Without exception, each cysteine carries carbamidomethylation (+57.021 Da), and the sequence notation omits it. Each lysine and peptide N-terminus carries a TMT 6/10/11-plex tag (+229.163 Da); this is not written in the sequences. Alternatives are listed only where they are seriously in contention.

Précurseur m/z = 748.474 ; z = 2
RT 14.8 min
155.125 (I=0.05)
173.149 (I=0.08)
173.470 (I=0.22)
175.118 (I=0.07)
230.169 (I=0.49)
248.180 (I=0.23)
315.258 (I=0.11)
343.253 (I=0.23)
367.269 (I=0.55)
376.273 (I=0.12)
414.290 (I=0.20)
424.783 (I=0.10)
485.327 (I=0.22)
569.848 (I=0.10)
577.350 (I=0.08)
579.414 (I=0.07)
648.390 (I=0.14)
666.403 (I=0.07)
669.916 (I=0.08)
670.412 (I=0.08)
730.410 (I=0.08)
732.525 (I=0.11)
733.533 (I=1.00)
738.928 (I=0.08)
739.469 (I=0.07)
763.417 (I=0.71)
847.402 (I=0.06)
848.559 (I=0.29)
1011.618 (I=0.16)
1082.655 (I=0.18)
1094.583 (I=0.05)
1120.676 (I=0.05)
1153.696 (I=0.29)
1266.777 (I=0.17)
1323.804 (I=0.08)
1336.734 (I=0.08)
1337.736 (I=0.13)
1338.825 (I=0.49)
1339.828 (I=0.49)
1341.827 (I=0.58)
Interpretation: LAAYN(+0.98)KK
Probability correct: 99%
Next best: nothing close
Molecular formula: C61[13C]12H121N12[15N]3O17; Calculated monoisotopic mass: 1494.9379 Da; Share of listed intensity explained: 51%; Bond coverage: 6 of 6; Protein: Histone H2B (CTHT_0048210, G0SAY2); Location: 94-100; Protein's organism: Chaetomium thermophilum; Precursor neutral mass: 1494.933 Da; Order not shown by the fragments: none
Fragment matches: 376.273 (y1); 733.533 (y2); 848.559 (y3); 1011.618 (y4); 1082.655 (y5); 1153.696 (y6); 577.350 (y6 2+); 343.253 (b1); 414.290 (b2); 485.327 (b3); 648.390 (b4); 763.417 (b5); 1120.676 (b6); 315.258 (a1); 739.469 (precursor-H2O 2+); 230.169 (tag ion)

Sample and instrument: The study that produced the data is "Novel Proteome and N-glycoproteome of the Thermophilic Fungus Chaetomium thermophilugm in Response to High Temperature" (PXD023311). organism=Thermochaetoides thermophila. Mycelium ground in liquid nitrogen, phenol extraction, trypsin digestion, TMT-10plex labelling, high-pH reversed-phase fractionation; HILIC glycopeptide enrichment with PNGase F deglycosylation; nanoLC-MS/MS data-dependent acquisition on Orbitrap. Recorded for this sample: strain: CGMCC 3.17990; material: mycelium; medium: CCM medium; time: 3 days growth; temperature: 30, 50 and 55 °C mixed in one TMT set; fraction: 16. Digest: trypsin. Fragmentation: HCD; instrument: Q Exactive Plus.